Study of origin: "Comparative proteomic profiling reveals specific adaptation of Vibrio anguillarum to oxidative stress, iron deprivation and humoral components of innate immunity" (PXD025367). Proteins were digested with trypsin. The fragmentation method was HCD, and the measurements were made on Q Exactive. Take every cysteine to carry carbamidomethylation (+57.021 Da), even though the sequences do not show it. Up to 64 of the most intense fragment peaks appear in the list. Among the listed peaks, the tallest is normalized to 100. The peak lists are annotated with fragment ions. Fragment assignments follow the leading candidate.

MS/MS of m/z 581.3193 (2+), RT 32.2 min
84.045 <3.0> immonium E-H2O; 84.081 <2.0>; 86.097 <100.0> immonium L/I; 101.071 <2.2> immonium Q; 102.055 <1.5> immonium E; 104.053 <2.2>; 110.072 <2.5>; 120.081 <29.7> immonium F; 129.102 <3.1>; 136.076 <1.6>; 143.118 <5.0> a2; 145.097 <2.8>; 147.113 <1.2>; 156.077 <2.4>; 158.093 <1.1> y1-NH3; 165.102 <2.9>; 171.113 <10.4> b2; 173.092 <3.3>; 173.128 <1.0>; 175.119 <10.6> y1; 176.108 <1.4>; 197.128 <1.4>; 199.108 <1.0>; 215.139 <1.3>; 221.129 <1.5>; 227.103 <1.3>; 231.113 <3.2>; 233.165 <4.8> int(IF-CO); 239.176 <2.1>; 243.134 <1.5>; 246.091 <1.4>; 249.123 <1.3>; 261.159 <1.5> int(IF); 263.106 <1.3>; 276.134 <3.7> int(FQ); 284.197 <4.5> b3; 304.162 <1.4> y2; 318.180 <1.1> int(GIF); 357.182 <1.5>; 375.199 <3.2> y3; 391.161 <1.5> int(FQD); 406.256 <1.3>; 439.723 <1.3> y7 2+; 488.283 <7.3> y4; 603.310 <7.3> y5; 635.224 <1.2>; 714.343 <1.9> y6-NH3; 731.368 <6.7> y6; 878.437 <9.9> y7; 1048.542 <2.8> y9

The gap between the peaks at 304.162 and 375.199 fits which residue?
Measured gap 71.037 versus residue mass 71.037: a match to alanine (A).

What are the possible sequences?
IGIFQDLAER, very high, 99%

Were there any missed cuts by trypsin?
No, none.

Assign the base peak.
The peak at m/z 86.097 comes from immonium L/I, that is, the immonium ion of leucine or isoleucine.